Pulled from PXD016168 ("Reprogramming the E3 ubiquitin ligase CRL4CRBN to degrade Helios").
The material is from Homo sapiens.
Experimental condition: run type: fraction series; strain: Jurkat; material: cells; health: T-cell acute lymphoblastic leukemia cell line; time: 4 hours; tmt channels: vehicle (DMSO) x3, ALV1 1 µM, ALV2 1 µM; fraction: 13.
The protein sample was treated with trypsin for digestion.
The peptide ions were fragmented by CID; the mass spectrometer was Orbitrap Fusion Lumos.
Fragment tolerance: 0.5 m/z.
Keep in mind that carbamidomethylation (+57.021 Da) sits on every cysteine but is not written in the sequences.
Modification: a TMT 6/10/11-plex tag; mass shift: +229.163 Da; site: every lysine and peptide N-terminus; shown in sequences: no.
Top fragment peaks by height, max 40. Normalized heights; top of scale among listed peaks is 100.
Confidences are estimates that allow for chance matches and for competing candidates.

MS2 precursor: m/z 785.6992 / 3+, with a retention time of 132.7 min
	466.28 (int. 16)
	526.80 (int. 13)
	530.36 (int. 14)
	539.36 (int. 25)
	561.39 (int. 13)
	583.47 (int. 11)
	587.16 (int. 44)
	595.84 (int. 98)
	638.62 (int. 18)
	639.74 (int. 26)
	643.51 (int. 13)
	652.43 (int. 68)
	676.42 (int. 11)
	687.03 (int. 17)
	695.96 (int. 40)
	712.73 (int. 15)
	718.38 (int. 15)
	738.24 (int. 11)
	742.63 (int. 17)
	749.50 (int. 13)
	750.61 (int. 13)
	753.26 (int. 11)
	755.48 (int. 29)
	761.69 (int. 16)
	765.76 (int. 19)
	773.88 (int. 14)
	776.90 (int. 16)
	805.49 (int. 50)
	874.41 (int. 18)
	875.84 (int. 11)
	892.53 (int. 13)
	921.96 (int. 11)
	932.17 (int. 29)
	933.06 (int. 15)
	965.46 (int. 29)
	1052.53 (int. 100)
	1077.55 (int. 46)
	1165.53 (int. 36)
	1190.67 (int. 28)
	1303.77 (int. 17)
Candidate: MTVDESGQLISCSMD[Dehydrated]DTVR (prob. 0.40); alternatively MTVDESGQLISCSMDD[Dehydrated]TVR (prob. 0.20); alternatively MTVDESGQLISCSMDDT[Dehydrated]VR (prob. 0.15); alternatively MTVDESGQLISCS[Dehydrated]MDDTVR (prob. 0.10)
Protein match: WD repeat-containing protein 1 (WDR1, O75083); Residues: 371-389; Organism: Homo sapiens; Precursor neutral mass: 2354.076 Da
Assignments (first sequence):
718.38	y6
965.46	y8
1052.53	y9
526.80	y9²⁺
1165.53	y10
583.47	y10²⁺
639.74	y11²⁺
561.39	b3
676.42	b4
892.53	b6
1077.55	b8
539.36	b8²⁺
1190.67	b9
595.84	b9²⁺
1303.77	b10
652.43	b10²⁺
695.96	b11²⁺
874.41	b6-H2O
643.51	b10-H2O²⁺
687.03	b11-H2O²⁺
587.16	b9-H2O²⁺ or y5
805.49	b5 or y7